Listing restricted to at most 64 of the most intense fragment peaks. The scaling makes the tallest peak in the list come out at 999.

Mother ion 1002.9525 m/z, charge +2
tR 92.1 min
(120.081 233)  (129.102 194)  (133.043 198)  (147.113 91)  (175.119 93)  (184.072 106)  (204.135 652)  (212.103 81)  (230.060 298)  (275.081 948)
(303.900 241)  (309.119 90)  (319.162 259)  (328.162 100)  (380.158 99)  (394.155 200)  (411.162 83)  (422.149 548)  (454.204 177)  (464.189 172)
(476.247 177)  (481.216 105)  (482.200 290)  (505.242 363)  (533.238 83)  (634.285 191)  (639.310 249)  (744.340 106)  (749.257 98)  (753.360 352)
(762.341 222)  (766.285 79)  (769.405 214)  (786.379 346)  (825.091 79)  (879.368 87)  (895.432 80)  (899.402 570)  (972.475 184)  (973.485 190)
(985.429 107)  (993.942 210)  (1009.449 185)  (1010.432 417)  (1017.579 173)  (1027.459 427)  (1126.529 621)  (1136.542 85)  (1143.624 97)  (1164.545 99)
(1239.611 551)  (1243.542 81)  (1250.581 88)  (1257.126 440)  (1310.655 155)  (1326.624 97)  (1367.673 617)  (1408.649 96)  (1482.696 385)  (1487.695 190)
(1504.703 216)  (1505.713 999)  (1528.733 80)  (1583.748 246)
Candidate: C[Carbamidomethyl]NFTDGALVQHQEWDGK
ID confidence: confident
Close rivals: none in contention
Chemical formula: C86H125N25O29S
Theoretical neutral mass: 2003.8796 Da
Matched intensity: 57%
Bonds covered: 15 of 16
Neutral mass: 2003.890 Da
Order taken from the database: C1-N2
Peak annotations:
(120.081 233)[Imm-F]  (129.102 194)[y1-H2O]  (133.043 198)[a1]  (147.113 91)[y1]  (175.119 93)[none]  (184.072 106)[none]  (204.135 652)[y2]  (212.103 81)[none]  (230.060 298)[none]  (275.081 948)[b2]
(303.900 241)[none]  (309.119 90)[none]  (319.162 259)[y3]  (328.162 100)[none]  (380.158 99)[none]  (394.155 200)[a3]  (411.162 83)[none]  (422.149 548)[b3]  (454.204 177)[none]  (464.189 172)[none]
(476.247 177)[none]  (481.216 105)[none]  (482.200 290)[none]  (505.242 363)[y4]  (533.238 83)[none]  (634.285 191)[y5]  (639.310 249)[none]  (744.340 106)[y6-H2O]  (749.257 98)[b7-NH3]  (753.360 352)[none]
(762.341 222)[y6]  (766.285 79)[b7]  (769.405 214)[none]  (786.379 346)[none]  (825.091 79)[none]  (879.368 87)[b8]  (895.432 80)[none]  (899.402 570)[y7]  (972.475 184)[none]  (973.485 190)[none]
(985.429 107)[none]  (993.942 210)[prec-H2O++]  (1009.449 185)[y8-H2O]  (1010.432 417)[y8-NH3]  (1017.579 173)[none]  (1027.459 427)[y8]  (1126.529 621)[y9]  (1136.542 85)[none]  (1143.624 97)[none]  (1164.545 99)[none]
(1239.611 551)[y10]  (1243.542 81)[none]  (1250.581 88)[none]  (1257.126 440)[none]  (1310.655 155)[y11]  (1326.624 97)[none]  (1367.673 617)[y12]  (1408.649 96)[none]  (1482.696 385)[y13]  (1487.695 190)[none]
(1504.703 216)[none]  (1505.713 999)[none]  (1528.733 80)[none]  (1583.748 246)[y14]

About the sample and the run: Organism(s): Homo sapiens. Sample conditions: material: stimulated saliva; extract: LysC and trypsin digest; method: nano-LC C18 reversed phase, Q Exactive HF, top12 DDA HCD. Fragmentation technique: HCD.